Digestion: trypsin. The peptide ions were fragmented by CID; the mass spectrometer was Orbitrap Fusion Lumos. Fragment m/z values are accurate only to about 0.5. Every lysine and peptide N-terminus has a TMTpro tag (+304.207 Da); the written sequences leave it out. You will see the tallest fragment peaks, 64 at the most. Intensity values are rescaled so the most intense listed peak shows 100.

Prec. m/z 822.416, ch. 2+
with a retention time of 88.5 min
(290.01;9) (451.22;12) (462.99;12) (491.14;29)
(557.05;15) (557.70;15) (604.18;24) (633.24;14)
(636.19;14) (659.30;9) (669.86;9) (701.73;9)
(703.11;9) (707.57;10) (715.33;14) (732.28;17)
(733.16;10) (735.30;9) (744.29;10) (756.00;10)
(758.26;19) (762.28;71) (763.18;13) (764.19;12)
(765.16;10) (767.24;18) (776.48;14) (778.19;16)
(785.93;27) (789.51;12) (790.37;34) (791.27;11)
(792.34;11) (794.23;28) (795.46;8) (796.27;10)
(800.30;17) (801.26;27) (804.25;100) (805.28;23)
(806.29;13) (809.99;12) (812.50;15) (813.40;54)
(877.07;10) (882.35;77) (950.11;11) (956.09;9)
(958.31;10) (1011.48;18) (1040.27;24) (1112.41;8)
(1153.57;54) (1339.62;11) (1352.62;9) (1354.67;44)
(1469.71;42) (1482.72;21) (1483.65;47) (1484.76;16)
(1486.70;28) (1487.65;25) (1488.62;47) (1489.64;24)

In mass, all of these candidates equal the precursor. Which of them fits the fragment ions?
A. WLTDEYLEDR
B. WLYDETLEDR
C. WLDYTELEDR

It is B, WLYDETLEDR. Matched b and y ions stand at 8 for A, 14 for B and 11 for C.

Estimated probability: 99%
Identified fragments: 290.01 -> y2 | 491.14 -> b1 | 604.18 -> b2 | 633.24 -> y5 | 744.29 -> y6-H2O | 762.28 -> y6 | 763.18 -> y6 isotope | 767.24 -> b3 | 813.40 -> parent-H2O++ | 877.07 -> y7 | 882.35 -> b4 | 1011.48 -> b5 | 1040.27 -> y8 | 1112.41 -> b6 | 1153.57 -> y9 | 1354.67 -> b8 | 1469.71 -> b9